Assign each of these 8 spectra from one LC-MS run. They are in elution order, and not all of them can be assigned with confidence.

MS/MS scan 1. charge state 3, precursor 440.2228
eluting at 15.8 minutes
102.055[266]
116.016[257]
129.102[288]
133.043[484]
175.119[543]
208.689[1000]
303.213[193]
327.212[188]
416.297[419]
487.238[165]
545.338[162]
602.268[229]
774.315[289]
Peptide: (cam)-RIC(cam)DGDELKR (0.70)
What each peak is: 175.119 y1; 303.213 y2; 416.297 y3; 545.338 y4; 327.212 b2; 487.238 b3; 602.268 b4; 774.315 b6; 102.055 imm(E); 133.043 imm(C(cam))

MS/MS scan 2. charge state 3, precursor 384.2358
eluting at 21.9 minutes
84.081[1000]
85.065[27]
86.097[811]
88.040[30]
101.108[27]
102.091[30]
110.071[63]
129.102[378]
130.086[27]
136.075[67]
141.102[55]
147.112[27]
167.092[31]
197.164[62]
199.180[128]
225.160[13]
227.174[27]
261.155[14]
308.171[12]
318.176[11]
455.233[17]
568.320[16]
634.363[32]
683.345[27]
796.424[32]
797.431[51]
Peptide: KLILDLH(cam)NK (0.75)
What each peak is: 147.112 y1; 261.155 y2; 455.233 y3; 568.320 y4; 683.345 y5; 796.424 y6; 129.102 y1-H2O; 130.086 y1-NH3; 225.160 b2-NH3; 101.108 a1; 84.081 imm(K-NH3); 86.097 imm(L/I); 88.040 imm(D); 110.071 imm(H)

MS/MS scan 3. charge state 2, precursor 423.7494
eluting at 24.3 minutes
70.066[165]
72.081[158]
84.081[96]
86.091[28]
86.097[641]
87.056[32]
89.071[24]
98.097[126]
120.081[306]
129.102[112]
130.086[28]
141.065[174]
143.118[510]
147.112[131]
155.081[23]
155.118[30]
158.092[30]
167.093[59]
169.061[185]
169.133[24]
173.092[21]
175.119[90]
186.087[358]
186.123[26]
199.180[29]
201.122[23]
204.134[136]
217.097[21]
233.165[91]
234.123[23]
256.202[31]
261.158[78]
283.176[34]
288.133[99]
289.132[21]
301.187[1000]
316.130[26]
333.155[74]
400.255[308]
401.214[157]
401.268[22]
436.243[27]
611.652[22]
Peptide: ANFIVPGK isolated at M+1 (0.99)
Intensity explained: 72%; Order not fixed by the main ion series: A1-N2
What each peak is: 147.112 y1; 204.134 y2; 301.187 y3; 400.255 y4; 186.087 b2; 333.155 b3; 129.102 y1-H2O; 130.086 y1-NH3; 186.123 y2-H2O; 283.176 y3-H2O; 169.061 b2-NH3; 316.130 b3-NH3; 158.092 a2; 155.081 internal PG; 233.165 internal FI-CO; 261.158 internal FI; 70.066 imm(P); 72.081 imm(V); 84.081 imm(K-NH3); 86.097 imm(L/I); 87.056 imm(N); 120.081 imm(F)

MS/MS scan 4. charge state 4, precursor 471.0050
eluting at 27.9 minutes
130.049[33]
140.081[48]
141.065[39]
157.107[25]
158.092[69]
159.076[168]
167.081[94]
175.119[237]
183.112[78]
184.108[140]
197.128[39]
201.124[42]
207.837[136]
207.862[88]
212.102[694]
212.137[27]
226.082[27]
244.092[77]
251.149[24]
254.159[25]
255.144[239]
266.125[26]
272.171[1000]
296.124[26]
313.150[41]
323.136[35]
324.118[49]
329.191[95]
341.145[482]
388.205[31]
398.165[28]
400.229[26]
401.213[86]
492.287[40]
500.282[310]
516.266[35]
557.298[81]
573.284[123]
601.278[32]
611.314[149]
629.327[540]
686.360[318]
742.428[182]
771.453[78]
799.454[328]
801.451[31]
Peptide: LHH(cam)QLIPNEIEVEPR (0.40); else (cam)-LHHQLIPNEIEVEPR (0.15); else LH(cam)HQLIPNEIEVEPR (0.05)
The doubt is over which residue is modified.
What each peak is (first sequence): 175.119 y1; 272.171 y2; 401.213 y3; 500.282 y4; 629.327 y5; 251.149 b2; 573.284 b4; 799.454 b6; 400.229 b6^2; 157.107 y1-H2O; 158.092 y1-NH3; 254.159 y2-H2O; 255.144 y2-NH3; 611.314 y5-H2O; 184.108 internal PN-CO; 212.102 internal PN; 226.082 internal NE-H2O; 244.092 internal NE; 323.136 internal PNE-H2O; 341.145 internal PNE

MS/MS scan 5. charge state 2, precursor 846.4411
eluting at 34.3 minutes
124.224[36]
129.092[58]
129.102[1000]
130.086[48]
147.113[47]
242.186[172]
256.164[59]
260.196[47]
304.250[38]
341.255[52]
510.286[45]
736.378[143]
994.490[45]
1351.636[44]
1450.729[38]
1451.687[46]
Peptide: LKVEDLEEPESYLK (0.99)
Intensity explained: 86%; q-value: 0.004; Specificity: one end was not made by the enzyme; Order not fixed by the main ion series: L1-K2, E4-L6, P9-E10, S11-Y12
What each peak is: 147.113 y1; 260.196 y2; 510.286 y4; 736.378 y6; 994.490 y8; 1351.636 y11; 242.186 b2; 341.255 b3; 129.102 y1-H2O; 130.086 y1-NH3

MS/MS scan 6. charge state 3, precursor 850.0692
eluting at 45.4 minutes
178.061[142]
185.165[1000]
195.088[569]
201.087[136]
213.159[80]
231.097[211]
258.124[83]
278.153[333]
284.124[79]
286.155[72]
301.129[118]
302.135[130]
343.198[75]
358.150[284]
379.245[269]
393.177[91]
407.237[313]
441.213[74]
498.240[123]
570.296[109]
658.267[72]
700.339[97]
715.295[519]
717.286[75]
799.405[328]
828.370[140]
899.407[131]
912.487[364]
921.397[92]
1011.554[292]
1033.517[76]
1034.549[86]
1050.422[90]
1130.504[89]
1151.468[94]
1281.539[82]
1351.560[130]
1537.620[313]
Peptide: VIGHYTQLVWAETEAIGC(cam)GYMK + a sodium ion in place of a proton (+21.982 Da) (site open) (0.90)
What each peak is: 278.153 y2; 441.213 y3; 498.240 y4; 658.267 y5; 715.295 y6; 358.150 y6^2; 828.370 y7; 899.407 y8; 1050.422 y9; 1151.468 y10; 1351.560 y12; 1537.620 y13; 213.159 b2; 407.237 b4; 570.296 b5; 799.405 b7; 912.487 b8; 1011.554 b9; 185.165 a2; 379.245 a4; 195.088 internal GH; 201.087 internal AE; 231.097 internal ET; 258.124 internal WA; 284.124 internal AET-H2O; 286.155 internal VW; 301.129 internal HY; 302.135 internal AET; 343.198 internal TQL; 393.177 internal YTQ

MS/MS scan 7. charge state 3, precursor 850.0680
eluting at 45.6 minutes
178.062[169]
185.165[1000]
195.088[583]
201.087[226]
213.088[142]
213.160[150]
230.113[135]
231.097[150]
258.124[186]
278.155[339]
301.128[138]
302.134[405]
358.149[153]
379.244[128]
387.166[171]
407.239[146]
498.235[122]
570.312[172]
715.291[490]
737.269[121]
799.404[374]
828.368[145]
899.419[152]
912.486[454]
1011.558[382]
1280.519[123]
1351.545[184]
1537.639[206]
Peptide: VIGHYTQLVWAETEAIGC(cam)GYMK with a sodium ion in place of a proton (+21.982 Da) (unlocalised) (0.90)
What each peak is: 278.155 y2; 498.235 y4; 715.291 y6; 358.149 y6^2; 828.368 y7; 899.419 y8; 1280.519 y11; 1351.545 y12; 1537.639 y13; 213.160 b2; 407.239 b4; 570.312 b5; 799.404 b7; 912.486 b8; 1011.558 b9; 185.165 a2; 379.244 a4; 195.088 internal GH; 201.087 internal EA; 213.088 internal TE-H2O; 230.113 internal TQ; 231.097 internal TE; 258.124 internal WA; 301.128 internal HY; 302.134 internal TEA

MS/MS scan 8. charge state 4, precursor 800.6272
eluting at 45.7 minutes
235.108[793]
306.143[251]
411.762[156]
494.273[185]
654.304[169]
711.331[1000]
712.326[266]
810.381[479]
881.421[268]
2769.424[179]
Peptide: SFASPGGPMIGHYTQVAWAETEAVGC(cam)GYVR isolated at M+1 (0.60)
What each peak is: 494.273 y4; 654.304 y5; 711.331 y6; 810.381 y7; 881.421 y8; 235.108 b2; 306.143 b3

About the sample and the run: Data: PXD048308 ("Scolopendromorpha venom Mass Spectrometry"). Sample details: organism: Hemiscolopendra marginata; material: whole venom; extract: tryptic digest with spiked E. coli protein standards. Enzyme: trypsin. Measurements were performed with Q Exactive HF as the instrument.